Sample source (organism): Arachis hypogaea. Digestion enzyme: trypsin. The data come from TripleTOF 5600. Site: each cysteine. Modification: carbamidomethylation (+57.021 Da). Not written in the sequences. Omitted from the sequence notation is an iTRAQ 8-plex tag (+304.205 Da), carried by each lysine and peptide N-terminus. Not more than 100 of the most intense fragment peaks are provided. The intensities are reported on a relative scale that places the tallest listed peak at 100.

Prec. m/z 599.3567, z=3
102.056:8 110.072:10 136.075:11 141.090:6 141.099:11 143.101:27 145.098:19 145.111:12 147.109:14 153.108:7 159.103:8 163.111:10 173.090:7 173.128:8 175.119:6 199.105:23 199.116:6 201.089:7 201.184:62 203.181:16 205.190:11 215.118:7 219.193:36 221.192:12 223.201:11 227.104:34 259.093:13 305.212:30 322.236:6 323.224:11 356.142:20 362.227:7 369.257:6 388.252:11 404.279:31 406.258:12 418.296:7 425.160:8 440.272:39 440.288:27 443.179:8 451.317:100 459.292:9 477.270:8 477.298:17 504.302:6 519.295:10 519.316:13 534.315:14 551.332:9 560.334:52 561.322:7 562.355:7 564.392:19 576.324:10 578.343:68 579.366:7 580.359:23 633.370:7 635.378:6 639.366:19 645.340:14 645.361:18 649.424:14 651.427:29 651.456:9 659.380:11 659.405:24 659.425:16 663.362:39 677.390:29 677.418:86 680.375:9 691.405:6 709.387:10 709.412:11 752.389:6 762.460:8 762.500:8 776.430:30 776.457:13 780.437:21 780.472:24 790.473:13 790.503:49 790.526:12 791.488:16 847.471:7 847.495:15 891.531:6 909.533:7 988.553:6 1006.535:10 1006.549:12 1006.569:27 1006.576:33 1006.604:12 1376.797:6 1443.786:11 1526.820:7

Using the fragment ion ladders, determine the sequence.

The precursor appears at m/z 599.3567 with charge 3+; its neutral mass is 1795.048 Da.

Reading the y ions from the C-terminus, with water plus a proton (19.018) as the start:
y1 451.317: +432.299 = K(+304.21)
y2 564.392: +113.075 = L/I
y3 651.427: +87.035 = S
y4 780.472: +129.045 = E
y5 909.533: +129.061 = E
y6 1006.569: +97.036 = P
Last y -> MH+ (whole peptide): 789.49 = an open gap

b ladder, starting at 1.007 for a proton, read from the N-terminus:
b1 406.258: +405.251 = T with the terminal +304.21
b2 477.298: +71.040 = A
b3 578.343: +101.045 = T
b4 677.418: +99.075 = V
b5 790.503: +113.085 = L/I

TATVIPEESLK matches; calculated mass 1795.055 Da. The ladders do not distinguish L from I.

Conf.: firm
Annotation: y1 at 451.317, b4 at 677.418, b3 at 578.343, y7^2 at 560.334, b5 at 790.503, cleaved tag at 305.212, y3 at 651.427, y6 at 1006.569, y4 at 780.472, b4-H2O at 659.405, int PEE at 356.142, y2 at 564.392, b2 at 477.298, b1 at 406.258, b2-H2O at 459.292, y7-H2O^2 at 551.332, y4-H2O at 762.460, a5 at 762.500, int PEES at 443.179, y5 at 909.533, y6-H2O at 988.553